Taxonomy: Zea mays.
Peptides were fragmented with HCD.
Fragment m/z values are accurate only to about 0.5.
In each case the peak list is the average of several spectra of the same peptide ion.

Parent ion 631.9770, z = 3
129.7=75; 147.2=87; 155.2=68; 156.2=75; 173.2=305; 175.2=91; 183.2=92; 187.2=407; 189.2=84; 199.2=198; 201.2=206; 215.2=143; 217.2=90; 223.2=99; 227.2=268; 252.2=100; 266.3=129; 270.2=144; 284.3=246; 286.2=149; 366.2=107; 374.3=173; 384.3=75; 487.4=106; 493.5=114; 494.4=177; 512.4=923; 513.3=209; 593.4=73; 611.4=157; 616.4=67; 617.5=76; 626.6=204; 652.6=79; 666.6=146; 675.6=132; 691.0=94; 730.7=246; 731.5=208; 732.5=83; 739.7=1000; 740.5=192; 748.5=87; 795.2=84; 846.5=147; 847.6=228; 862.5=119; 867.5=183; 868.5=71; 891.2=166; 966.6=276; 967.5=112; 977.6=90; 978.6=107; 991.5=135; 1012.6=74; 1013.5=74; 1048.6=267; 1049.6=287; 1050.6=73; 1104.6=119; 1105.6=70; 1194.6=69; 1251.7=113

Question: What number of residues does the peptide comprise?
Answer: 16 residues long.

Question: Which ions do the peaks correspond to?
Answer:
y(1)	147.2
a(2)	173.2
b(2)-H2O	183.2
b(2)	201.2
y(2)-H2O	266.3
b(3)-H2O	270.2
y(2)	284.3
y(8)-H2O++ or y(12)-H2O+++	487.4
y(12)+++	493.5
y(4)-H2O	494.4
y(4)	512.4
y(4) M+1	513.3
y(5)-H2O	593.4
y(5)	611.4
y(10)-H2O++	617.5
y(10)++	626.6
y(11)++	691.0
y(12)++	739.7
y(6)	748.5
y(13)-H2O++	795.2
y(14)++	847.6
y(7)	862.5
y(15)++	891.2
y(8)	991.5
y(9)	1104.6
y(9) M+1	1105.6
y(10)	1251.7

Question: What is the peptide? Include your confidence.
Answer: LSSEPEFLENHVPMHK - 99%

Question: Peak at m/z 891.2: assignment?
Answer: At m/z 891.2: y(15)++, corresponding to the last 15 residues (SSEPEFLENHVPMHK), charge 2+.